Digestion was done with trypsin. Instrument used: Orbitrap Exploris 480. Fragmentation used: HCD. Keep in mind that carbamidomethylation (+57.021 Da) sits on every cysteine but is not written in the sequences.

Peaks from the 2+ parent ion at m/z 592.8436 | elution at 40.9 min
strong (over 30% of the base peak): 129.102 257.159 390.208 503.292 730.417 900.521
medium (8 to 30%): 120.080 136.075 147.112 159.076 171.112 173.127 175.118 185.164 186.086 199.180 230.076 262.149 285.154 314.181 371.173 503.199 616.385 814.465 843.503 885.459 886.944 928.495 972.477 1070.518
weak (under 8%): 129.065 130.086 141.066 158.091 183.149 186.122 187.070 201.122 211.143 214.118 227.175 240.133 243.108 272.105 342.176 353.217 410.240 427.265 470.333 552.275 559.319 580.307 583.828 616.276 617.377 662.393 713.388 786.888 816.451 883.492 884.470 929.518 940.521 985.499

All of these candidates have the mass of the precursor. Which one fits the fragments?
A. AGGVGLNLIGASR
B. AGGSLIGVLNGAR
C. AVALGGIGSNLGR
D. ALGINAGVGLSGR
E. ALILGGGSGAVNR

AGGVGLNLIGASR, listed as A.

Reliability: firm, 99%
Matched peaks: 175.118 is y1, 262.149 is y2, 390.208 is y4, 503.292 is y5, 730.417 is y7, 843.503 is y8, 900.521 is y9, 129.065 is b2, 186.086 is b3, 285.154 is b4, 342.176 is b5, 713.388 is y7-NH3, 883.492 is y9-NH3, 552.275 is b7-NH3, 158.091 is a3, 257.159 is a4, 314.181 is a5, 583.828 is precursor-H2O++, 141.066 is int AS-H2O, 159.076 is int AS, 171.112 is int GL, 199.180 is int LI-CO, 214.118 is int GGV, 227.175 is int LI